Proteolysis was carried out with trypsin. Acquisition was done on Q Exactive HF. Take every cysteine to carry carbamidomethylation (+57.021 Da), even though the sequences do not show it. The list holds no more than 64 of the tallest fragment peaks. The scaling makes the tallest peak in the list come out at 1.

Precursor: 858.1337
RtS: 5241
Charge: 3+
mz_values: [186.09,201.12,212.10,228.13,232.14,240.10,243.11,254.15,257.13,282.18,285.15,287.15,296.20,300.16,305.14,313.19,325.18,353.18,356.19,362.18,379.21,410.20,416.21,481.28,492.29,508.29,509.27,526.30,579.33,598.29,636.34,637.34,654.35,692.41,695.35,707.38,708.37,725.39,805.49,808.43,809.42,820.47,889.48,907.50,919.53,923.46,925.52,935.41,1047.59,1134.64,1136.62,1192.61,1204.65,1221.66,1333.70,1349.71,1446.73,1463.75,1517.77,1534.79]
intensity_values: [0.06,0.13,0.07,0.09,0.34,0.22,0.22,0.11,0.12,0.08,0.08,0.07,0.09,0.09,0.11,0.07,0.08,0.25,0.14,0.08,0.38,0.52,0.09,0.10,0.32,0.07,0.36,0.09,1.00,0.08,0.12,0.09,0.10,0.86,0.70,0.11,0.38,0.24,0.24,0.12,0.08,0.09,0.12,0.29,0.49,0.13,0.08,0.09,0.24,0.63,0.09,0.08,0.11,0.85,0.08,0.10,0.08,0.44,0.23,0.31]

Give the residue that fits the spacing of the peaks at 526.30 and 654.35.
The two peaks differ by 128.05; this matches glutamine (Q), residue mass 128.06.

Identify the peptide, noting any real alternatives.
QQLGVQALSIANQSSQNILSLFRG (99%)

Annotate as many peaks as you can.
579.33 -> y5; 692.41 -> y6; 1221.66 -> y11; 1134.64 -> y10; 410.20 -> b4-NH3; 919.53 -> y8; 1463.75 -> y13; 379.21 -> y3; 708.37 -> b7-NH3; 509.27 -> b5-NH3; 232.14 -> y2; 492.29 -> y4; 1534.79 -> y14; 907.50 -> b9-H2O; 353.18 -> b3-NH3; 805.49 -> y7; 725.39 -> b7; 1047.59 -> y9; 1517.77 -> y14-NH3; 240.10 -> b2-NH3; 243.11 -> int. NQ; 356.19 -> int. QNI; 201.12 -> int. LS; 257.13 -> b2; 636.34 -> b6-H2O; 707.38 -> b7-H2O; 1204.65 -> y11-NH3; 1349.71 -> y12; 654.35 -> b6; 820.47 -> b8-H2O; 228.13 -> int. VQ; 526.30 -> b5; 637.34 -> b6-NH3; 1446.73 -> y13-NH3; 1333.70 -> b13-H2O; 925.52 -> b9; 362.18 -> y3-NH3; 285.15 -> int. GVQ; 508.29 -> b5-H2O; 313.19 -> int. QAL; 186.09 -> int. AN

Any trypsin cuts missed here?
Count: 1. Location: after R23.

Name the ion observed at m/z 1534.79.
m/z 1534.79: y14, the last 14 residues (ANQSSQNILSLFRG), charge 1+.

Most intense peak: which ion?
Identity of m/z 579.33: y5 - the last 5 residues (SLFRG), charge 1+.